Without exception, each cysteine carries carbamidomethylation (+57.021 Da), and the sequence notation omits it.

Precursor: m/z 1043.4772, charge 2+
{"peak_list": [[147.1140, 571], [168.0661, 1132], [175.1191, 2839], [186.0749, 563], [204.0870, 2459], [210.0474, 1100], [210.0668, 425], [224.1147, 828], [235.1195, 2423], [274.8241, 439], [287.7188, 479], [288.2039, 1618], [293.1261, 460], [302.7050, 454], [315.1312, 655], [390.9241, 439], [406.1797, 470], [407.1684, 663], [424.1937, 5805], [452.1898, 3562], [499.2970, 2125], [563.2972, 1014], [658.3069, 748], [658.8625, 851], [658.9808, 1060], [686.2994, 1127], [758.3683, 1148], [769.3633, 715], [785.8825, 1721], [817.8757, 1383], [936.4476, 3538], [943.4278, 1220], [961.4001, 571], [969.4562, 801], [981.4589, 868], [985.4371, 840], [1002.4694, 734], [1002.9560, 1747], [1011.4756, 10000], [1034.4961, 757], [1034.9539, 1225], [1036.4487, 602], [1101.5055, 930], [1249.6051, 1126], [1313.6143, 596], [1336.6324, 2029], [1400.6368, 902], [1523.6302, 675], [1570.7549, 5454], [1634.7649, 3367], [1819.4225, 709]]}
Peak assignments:
y1: 175.12
y2: 288.20
b3: 315.13
a4: 424.19
b4: 452.19
y4-CH4SO: 499.30
y4: 563.30
a6: 658.31
b6: 686.30
y13(2+): 769.36
y14-CH4SO(2+): 785.88
y14(2+): 817.88
y16(2+): 943.43
y8: 985.44
p-CH4SO(2+): 1011.48
p-NH3(2+): 1034.95
b10: 1101.51
y11: 1313.61
y12: 1400.64
b14: 1523.63
y14-CH4SO: 1570.75
y14: 1634.76
Candidate sequences: {"AENHPHSSQLYGSDM(+15.99)QIR": "99%"}
Modified residues: oxidation on M15
Calculated mass: 2084.9334 Da
Precursor mass error: +3.1 ppm
Intensity explained: 62%
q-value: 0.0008
Observed mass: 2084.940 Da
Residues whose order the peaks leave open: A1-E2, S8-L10, Y11-D14, M15-Q16

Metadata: Organisms in this study: Caenorhabditis elegans and Homo sapiens. Cleavage enzyme: trypsin. The mass spectrometer used was Q Exactive HF, with HCD as the fragmentation method.